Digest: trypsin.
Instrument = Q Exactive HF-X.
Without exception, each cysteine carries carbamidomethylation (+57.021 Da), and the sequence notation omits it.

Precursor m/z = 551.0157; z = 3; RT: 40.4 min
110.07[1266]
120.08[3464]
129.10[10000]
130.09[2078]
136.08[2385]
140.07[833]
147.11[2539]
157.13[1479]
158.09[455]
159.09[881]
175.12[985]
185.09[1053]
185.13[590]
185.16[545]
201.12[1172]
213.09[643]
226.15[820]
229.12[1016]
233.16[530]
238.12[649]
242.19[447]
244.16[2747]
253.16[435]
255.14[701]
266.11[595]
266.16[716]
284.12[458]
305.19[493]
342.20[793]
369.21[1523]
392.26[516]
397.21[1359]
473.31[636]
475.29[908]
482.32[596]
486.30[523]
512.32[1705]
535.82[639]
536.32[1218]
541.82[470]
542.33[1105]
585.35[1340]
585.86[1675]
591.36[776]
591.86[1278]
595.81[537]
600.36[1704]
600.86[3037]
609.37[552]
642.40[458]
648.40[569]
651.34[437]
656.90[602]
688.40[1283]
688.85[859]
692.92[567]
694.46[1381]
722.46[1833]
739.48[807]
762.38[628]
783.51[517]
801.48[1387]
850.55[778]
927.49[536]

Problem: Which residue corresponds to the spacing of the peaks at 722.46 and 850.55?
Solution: Gap: 128.09 | Match: lysine (K) | Residue mass: 128.09

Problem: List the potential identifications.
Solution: LRLEPLKLNVGGTIK
Reliability: 0.99
Close rivals: none

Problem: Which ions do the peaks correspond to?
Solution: y1+ at 147.11, y5+ at 475.29, y7+ at 688.40, y8+ at 801.48, b4+ at 512.32, b5+ at 609.37, b5++ at 305.19, b6+ at 722.46, b7+ at 850.55, b8++ at 482.32, y1-H2O+ at 129.10, y1-NH3+ at 130.09, y2-H2O+ at 242.19, y4-NH3++ at 201.12, b2-NH3+ at 253.16, b5-H2O+ at 591.36, b8-H2O++ at 473.31, a6+ at 694.46

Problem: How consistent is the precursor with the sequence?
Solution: The expected m/z is 551.0137, making the error +3.7 ppm.

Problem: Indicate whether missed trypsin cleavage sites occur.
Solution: After R2 and K7; 2 in total.